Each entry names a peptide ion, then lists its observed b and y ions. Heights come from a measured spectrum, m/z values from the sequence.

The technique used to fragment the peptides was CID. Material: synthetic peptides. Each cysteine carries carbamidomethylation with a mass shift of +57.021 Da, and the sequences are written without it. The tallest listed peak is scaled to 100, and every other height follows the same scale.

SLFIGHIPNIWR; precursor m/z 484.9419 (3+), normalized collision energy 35
201.1234 14 b2
343.1927 3 y5^2
348.1918 6 b3
461.2758 3 b4
468.2641 1 y7^2
496.7749 10 y8^2
546.8137 2 b10^2
553.3169 27 y9^2
626.8511 100 y10^2
685.3780 3 y5

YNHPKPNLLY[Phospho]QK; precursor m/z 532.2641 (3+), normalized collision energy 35
278.1135 8 b2
369.1901 1 b6^2
372.6882 2 y5^2
415.1725 18 b3
426.2116 1 b7^2
429.7097 39 y6^2
478.2361 19 y7^2
482.7536 3 b8^2
512.2252 4 b4
518.2010 8 y3
539.2957 1 b9^2
542.2836 3 y8^2
590.8099 100 y9^2
631.2851 17 y4
640.3202 3 b5
659.3394 58 y10^2
660.8105 9 b10^2
716.3608 6 y11^2
724.8397 10 b11^2
744.3691 58 y5
955.4648 10 y7
964.4999 2 b8
1083.5598 3 y8

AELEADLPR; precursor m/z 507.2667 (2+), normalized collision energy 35
175.1190 4 y1
201.0870 60 b2
272.1717 59 y2
286.1635 4 y5^2
314.1711 35 b3
350.6848 1 y6^2
385.2558 33 y3
407.2269 88 y7^2
443.2137 46 b4
471.7482 10 y8^2
500.2827 53 y4
514.2507 4 b5
571.3198 96 y5
629.2777 23 b6
700.3624 85 y6
742.3618 39 b7
813.4465 100 y7
839.4146 1 b8

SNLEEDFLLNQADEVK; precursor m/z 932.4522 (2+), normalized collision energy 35
315.1663 2 b3
375.2238 4 y3
444.2089 3 b4
490.2508 14 y4
561.2878 13 y5
573.2515 3 b5
688.2784 7 b6
689.3464 18 y6
775.3727 2 y13^2
803.3893 100 y7
831.9147 8 y14^2
835.3469 10 b7
916.4734 58 y8
948.4309 13 b8
1029.5575 37 y9
1061.5150 35 b9
1175.5579 7 b10
1176.6259 24 y10
1291.6528 18 y11
1303.6165 9 b11
1374.6536 13 b12
1420.6954 14 y12
1489.6805 6 b13
1549.7380 7 y13
1618.7231 7 b14
1717.7915 19 b15

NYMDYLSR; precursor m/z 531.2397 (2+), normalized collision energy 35
175.1190 1 y1
262.1510 8 y2
278.1135 26 b2
375.2350 7 y3
409.1540 13 b3
474.2182 8 y7^2
524.1810 7 b4
538.2984 8 y4
653.3253 33 y5
687.2443 3 b5
784.3658 100 y6
800.3284 5 b6
887.3604 1 b7
947.4291 1 y7

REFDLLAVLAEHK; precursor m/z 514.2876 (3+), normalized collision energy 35
147.1128 1 y1
217.1133 2 b3^2
242.6293 2 y4^2
284.1717 15 y2
286.1510 2 b2
299.1714 15 y5^2
331.1689 4 b5^2
348.7056 19 y6^2
384.2242 20 y7^2
387.7109 17 b6^2
413.2143 14 y3
423.2294 39 b7^2
433.2194 4 b3
440.7662 18 y8^2
472.7636 24 b8^2
484.2514 100 y4
497.3082 19 y9^2
529.3057 5 b9^2
548.2463 17 b4
554.8217 1 y10^2
564.8242 4 b10^2
597.3355 83 y5
628.3559 3 y11^2
629.3455 3 b11^2
661.3304 81 b5
692.8772 13 y12^2
696.4039 46 y6
697.8750 32 b12^2
767.4410 50 y7
774.4145 46 b6
845.4516 67 b7
880.5251 2 y8
944.5200 25 b8
1257.6837 2 b11

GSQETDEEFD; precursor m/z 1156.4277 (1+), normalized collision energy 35
402.1619 1 b4
503.2096 3 b5
618.2366 7 b6
654.2253 2 y5
747.2792 21 b7
755.2730 7 y6
876.3218 56 b8
884.3156 4 y7
1012.3742 5 y8
1023.3901 100 b9

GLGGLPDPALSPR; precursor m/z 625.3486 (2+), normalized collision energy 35
272.1717 1 y2
285.1557 5 b4
359.2037 6 y3
398.2398 34 b5
426.7323 6 y8^2
483.2744 2 y9^2
540.2958 3 y11^2
610.3195 3 b7
640.3777 7 y6
852.4574 100 y8
891.4935 5 b10
965.5414 1 y9
978.5255 2 b11

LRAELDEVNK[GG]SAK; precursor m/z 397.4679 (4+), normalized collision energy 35
147.1128 6 y1
171.1184 3 b3^2
183.1115 2 y4^3
218.1499 7 y2
235.6397 14 b4^2
254.1486 2 y6^3
270.1924 14 b2
274.1635 6 y4^2
292.1818 26 b5^2
297.1628 1 y7^3
305.1819 23 y3
331.1850 23 y5^2
335.5051 26 y8^3
341.2296 15 b3
349.6952 27 b6^2
373.1998 29 y9^3
380.7192 52 y6^2
414.2165 14 b7^2
416.2140 1 y10^3
428.2299 7 b10^3
439.8930 11 y11^3
445.2405 32 y7^2
457.2405 8 b11^3
463.7507 6 b8^2
470.2722 50 b4
480.9196 5 b12^3
491.9267 25 y12^3
502.7540 100 y8^2
520.7722 4 b9^2
547.3198 5 y4
559.2960 29 y9^2
583.3562 13 b5
623.8173 1 y10^2
659.3359 3 y11^2
661.3628 9 y5
698.3832 4 b6
760.4312 3 y6
827.4258 4 b7

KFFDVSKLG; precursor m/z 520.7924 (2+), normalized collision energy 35
189.1234 26 y2
252.1630 1 y5^2
269.6367 2 b4^2
276.1707 17 b2
317.2183 11 y3
362.6869 6 b6^2
404.2504 25 y4
423.2391 11 b3
426.7343 7 b7^2
456.7449 15 y8^2
483.2764 100 b8^2
503.3188 75 y5
538.2660 37 b4
618.3457 26 y6
637.3344 29 b5
724.3665 37 b6
765.4141 71 y7
852.4614 80 b7
912.4825 97 y8